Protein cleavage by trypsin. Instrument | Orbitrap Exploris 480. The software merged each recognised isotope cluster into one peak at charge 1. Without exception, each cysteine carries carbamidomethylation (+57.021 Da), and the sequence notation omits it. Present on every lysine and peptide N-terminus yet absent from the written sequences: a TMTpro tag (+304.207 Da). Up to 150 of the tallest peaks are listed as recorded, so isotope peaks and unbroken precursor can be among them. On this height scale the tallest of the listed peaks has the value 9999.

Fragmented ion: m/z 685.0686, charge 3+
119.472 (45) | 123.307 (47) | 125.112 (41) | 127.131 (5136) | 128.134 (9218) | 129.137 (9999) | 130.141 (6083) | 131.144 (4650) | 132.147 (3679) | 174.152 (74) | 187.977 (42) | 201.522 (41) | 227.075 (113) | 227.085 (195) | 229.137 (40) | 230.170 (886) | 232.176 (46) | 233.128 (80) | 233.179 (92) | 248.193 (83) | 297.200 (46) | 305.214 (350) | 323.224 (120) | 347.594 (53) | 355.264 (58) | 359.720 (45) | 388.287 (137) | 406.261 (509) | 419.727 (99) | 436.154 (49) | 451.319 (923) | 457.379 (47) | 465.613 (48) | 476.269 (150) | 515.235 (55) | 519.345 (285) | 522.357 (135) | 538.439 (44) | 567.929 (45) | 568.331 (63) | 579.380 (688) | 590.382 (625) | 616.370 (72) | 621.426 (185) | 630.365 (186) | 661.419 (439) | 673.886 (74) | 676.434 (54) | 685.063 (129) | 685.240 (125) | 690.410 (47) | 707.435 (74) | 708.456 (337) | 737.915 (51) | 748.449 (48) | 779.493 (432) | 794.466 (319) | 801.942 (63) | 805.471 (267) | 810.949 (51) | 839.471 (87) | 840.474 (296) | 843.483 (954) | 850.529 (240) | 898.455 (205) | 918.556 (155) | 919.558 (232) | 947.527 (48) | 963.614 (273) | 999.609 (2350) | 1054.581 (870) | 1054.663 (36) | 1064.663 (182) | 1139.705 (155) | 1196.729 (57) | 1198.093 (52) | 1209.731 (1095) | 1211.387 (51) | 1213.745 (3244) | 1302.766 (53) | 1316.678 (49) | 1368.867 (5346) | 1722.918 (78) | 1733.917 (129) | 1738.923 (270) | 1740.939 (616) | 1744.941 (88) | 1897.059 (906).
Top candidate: KFDPYSQGAK, 99%
PTMs: only the fixed ones
Chemical formula: C76[13C]21H152N16[15N]6O25
Theoretical neutral mass: 2052.1826 Da
Error: +0.7 ppm
Backbone bonds with an ion: 7 of 9
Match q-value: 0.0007
What each peak is: [(129.137, "reporter"), (128.134, "reporter"), (130.141, "reporter"), (127.131, "reporter"), (131.144, "reporter"), (132.147, "reporter"), (999.609, "b(3)"), (451.319, "y(1)"), (1054.581, "y(7)"), (579.380, "y(3)"), (305.214, "intact tag"), (794.466, "y(5)"), (630.365, "b(5)++"), (522.357, "y(2)"), (685.063, "p+++"), (707.435, "y(4)"), (673.886, "b(6)++"), (801.942, "b(9)++"), (737.915, "b(7)++"), (1316.678, "y(9)"), (690.410, "y(4)-NH3")]